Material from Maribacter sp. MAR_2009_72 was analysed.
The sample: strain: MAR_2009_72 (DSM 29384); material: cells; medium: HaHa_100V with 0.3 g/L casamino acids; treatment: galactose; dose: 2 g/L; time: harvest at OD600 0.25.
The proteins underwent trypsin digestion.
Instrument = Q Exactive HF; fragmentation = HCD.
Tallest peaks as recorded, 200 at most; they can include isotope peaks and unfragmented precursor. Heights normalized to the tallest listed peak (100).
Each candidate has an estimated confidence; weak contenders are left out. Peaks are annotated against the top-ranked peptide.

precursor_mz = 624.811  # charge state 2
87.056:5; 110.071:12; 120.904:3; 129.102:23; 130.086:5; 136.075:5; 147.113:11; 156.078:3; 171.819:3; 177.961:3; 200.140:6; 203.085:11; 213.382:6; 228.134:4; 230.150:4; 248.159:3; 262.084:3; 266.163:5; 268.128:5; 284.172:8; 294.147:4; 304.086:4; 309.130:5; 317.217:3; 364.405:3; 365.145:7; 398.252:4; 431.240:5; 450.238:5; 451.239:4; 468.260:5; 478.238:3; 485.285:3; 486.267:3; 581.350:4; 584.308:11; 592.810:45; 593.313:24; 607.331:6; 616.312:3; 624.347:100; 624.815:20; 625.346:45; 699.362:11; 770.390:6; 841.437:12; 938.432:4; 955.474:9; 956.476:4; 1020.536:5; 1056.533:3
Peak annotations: 147.113 y1 +K; 294.147 y2 +M(ox); 398.252 b3 +RLQ; 699.362 b5 +WD; 770.390 b6 +A; 841.437 b7 +A; 955.474 b8 +N; 478.238 b8²⁺; 129.102 y1-H2O; 130.086 y1-NH3; 230.150 y2-CH4SO; 486.267 y5-CH4SO; 938.432 b8-NH3; 592.810 p-CH4SO²⁺; 624.815 p²⁺; 87.056 immonium N; 593.313 p-CH4SO²⁺ isotope; 956.476 b8 isotope
Suggested sequence: RLQWDAANM(ox)K
Conf.: confident
Next best: -
Mods: oxidation on M9
Chemical formula: C53H85N17O16S
Calculated monoisotopic mass: 1247.6081 Da
Share of listed intensity explained: 39%
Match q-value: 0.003